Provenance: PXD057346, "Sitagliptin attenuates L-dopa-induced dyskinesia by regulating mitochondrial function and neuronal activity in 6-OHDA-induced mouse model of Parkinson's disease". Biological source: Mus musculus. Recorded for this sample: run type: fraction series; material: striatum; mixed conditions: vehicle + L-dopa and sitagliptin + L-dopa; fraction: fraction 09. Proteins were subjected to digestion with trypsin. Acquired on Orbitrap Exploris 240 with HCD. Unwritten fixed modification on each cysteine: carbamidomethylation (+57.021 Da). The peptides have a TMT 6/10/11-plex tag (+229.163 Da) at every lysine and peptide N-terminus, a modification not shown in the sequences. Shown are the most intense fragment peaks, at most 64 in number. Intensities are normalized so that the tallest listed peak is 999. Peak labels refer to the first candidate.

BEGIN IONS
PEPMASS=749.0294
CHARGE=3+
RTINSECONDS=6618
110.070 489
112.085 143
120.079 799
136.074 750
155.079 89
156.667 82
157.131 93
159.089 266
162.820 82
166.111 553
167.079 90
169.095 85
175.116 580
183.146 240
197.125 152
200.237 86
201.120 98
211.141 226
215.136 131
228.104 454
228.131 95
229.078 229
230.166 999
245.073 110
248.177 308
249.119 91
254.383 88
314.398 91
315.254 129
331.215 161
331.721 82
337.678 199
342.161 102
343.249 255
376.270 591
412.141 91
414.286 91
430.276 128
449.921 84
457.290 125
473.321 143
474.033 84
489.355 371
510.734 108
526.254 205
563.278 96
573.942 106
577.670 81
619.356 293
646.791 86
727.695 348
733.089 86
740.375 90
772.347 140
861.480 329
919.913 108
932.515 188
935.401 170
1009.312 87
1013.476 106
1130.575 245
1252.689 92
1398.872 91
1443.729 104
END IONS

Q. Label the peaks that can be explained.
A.
  175.116 y(1)
  331.215 y(2)
  166.111 y(2)^2
  337.678 y(5)^2
  526.254 y(8)^2
  343.249 b(1)
  619.356 b(3)
  861.480 b(5)
  932.515 b(6)
  772.347 y(6)-17
  935.401 y(7)-17
  1130.575 b(8)-64
  315.254 a(1)
  727.695 precursor-64^3
  112.085 imm R-17
  120.079 imm F
  136.074 imm Y
  230.166 tag ion

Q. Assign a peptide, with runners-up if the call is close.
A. LFEELAM(ox)DVYDEVDRR
Posterior probability: 99%

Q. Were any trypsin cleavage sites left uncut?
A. The peptide has 1, after R15.

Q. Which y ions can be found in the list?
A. y1, y2, y5 and y8.

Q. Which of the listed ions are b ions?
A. b1, b3, b5 and b6.

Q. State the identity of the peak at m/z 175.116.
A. The peak at m/z 175.116 is assigned to y(1), which represents the last residue (R), charge 1+.